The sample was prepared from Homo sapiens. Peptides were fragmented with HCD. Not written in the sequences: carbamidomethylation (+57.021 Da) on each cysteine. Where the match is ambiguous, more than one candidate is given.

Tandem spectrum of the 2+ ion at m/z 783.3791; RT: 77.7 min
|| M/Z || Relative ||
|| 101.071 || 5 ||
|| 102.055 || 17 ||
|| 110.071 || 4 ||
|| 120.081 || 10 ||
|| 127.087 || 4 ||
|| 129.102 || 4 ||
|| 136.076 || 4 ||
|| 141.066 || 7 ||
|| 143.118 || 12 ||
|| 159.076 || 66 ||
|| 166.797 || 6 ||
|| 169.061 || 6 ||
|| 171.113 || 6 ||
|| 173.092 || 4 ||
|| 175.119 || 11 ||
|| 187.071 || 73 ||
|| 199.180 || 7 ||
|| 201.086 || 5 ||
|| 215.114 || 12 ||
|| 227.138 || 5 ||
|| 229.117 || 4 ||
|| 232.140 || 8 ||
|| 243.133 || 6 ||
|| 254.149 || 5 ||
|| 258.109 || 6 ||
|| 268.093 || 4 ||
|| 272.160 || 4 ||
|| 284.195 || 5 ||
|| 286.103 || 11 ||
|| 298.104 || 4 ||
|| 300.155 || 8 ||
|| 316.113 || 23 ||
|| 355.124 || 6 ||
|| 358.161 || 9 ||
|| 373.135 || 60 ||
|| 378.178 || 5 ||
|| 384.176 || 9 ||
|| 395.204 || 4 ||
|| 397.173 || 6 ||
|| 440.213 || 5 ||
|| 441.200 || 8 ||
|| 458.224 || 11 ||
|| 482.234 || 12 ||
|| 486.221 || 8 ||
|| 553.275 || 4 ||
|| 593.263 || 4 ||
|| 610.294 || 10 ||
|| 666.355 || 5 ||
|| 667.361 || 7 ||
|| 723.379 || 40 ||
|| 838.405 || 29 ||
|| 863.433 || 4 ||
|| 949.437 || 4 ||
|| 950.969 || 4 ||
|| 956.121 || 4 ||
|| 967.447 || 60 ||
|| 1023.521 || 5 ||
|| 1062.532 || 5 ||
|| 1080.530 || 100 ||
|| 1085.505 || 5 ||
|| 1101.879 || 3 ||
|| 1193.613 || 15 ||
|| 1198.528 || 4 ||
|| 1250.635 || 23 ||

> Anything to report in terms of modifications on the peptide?
No modification to report.

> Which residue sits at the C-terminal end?
G (glycine).

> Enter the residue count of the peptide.
14 residues.

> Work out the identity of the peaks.
232.140 → y2
395.204 → y3
482.234 → y4
610.294 → y5
723.379 → y6
838.405 → y7
967.447 → y8
1080.530 → y9
1193.613 → y10
1250.635 → y11
187.071 → b2
316.113 → b3
373.135 → b4
486.221 → b5
215.114 → y2-NH3
378.178 → y3-NH3
593.263 → y5-NH3
949.437 → y8-H2O
169.061 → b2-H2O
298.104 → b3-H2O
355.124 → b4-H2O
159.076 → a2
458.224 → a5
143.118 → internal GI-CO
171.113 → internal GI
173.092 → internal AE-CO
201.086 → internal AE
229.117 → internal DL
243.133 → internal LE
258.109 → internal AEG
284.195 → internal GIL
300.155 → internal EGI
358.161 → internal LED
101.071 → Imm-Q
102.055 → Imm-E
136.076 → Imm-Y

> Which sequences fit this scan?
DAEGILEDLQSYRG
Confidence: very high

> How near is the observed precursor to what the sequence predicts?
The calculated m/z comes out at 783.3757, for an error of +4.3 ppm.